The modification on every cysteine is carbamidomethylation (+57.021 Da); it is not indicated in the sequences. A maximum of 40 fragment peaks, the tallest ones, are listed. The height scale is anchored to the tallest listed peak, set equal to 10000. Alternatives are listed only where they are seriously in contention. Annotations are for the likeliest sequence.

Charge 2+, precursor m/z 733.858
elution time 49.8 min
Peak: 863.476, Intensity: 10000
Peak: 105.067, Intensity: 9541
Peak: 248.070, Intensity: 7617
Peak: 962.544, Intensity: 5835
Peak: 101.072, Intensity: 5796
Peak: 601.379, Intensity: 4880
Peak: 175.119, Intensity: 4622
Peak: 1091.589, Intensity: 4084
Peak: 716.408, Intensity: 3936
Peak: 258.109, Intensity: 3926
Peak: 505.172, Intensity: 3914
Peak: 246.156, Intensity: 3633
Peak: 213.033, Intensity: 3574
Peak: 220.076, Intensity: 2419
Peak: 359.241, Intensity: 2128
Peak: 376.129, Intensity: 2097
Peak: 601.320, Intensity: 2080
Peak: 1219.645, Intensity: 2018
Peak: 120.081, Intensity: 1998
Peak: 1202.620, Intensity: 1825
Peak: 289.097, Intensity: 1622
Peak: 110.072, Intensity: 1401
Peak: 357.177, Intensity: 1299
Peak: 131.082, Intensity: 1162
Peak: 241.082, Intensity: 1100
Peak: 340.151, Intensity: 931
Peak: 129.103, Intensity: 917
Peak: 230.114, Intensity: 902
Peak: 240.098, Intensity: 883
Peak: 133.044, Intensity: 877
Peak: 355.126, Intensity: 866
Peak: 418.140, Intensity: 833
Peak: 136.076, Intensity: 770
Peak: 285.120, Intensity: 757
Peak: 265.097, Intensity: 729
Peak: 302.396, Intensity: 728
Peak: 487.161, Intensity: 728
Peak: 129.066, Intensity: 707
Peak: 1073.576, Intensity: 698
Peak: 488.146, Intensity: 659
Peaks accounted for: 175.12 [y1 +R], 246.16 [y2 +A], 359.24 [y3 +L], 601.38 [y4 +K[+114.0429]], 716.41 [y5 +D], 863.48 [y6 +F], 962.54 [y7 +V], 1091.59 [y8 +E], 1219.65 [y9 +Q], 248.07 [b2 +SC], 376.13 [b3 +Q], 505.17 [b4 +E], 1073.58 [y8-H2O], 1202.62 [y9-NH3], 601.32 [y9-H2O^2], 487.16 [b4-H2O], 488.15 [b4-NH3], 220.08 [a2], 230.11 [internal QE-CO], 240.10 [internal QE-H2O], 258.11 [internal QE], 289.10 [internal CQ], 357.18 [internal QEV], 418.14 [internal CQE], 101.07 [imm Q], 120.08 [imm F], 133.04 [imm C(cam)]
Sequences that fit:
* SCQEVFDK[+114.0429]LAR (high)
Share of listed intensity explained: 78%
Backbone bonds with an ion: 9 of 10
Protein: Beta-1,4-glucuronyltransferase 1 (B4GAT1, O43505)
Organism: Homo sapiens
Precursor neutral mass: 1465.701 Da
Residues whose order the peaks leave open: S1-C2

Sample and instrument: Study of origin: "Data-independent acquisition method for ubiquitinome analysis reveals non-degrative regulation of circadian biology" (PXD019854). Biological source: Homo sapiens. Recorded for this sample: strain: U2OS; material: cells; treatment: MG132 (proteasome inhibitor); dose: 10 µM; time: 4 h; medium: DMEM with 10% fetal bovine serum; extract: diGly (K-ε-GG) antibody enrichment; fraction: pool P2. Protein cleavage by trypsin. Instrument and fragmentation method: Q Exactive, HCD.